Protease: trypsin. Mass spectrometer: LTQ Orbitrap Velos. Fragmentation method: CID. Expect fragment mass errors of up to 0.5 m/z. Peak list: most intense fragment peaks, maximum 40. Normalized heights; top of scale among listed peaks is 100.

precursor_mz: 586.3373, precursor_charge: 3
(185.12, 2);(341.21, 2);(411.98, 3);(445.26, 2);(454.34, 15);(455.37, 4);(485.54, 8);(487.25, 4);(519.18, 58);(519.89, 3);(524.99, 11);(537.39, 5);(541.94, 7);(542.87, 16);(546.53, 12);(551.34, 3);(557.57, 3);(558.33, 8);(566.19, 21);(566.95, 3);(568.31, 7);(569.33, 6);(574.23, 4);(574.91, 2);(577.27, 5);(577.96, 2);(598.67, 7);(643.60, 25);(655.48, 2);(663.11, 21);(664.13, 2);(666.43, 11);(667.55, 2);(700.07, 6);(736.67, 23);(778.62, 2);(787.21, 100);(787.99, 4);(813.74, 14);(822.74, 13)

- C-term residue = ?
  Residue: lysine (K).

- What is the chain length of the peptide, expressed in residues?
  Its length is 15 residues.

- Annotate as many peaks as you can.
  341.21 y3
454.34 y4
666.43 y6
411.98 y7^2+
541.94 y9^2+
663.11 y11^2+
736.67 y12^2+
787.21 y13^2+
524.99 y13^3+
822.74 y14^2+
185.12 b2
546.53 b9^2+
551.34 y5-H2O
519.18 y13-H2O^3+
537.39 b9-H2O^2+
643.60 b11-H2O^2+
455.37 y4 M+1
667.55 y6 M+1

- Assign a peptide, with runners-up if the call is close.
  LATFELLFRPDIPPK
Assignment confidence: secure

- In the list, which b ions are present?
  b2 and b9.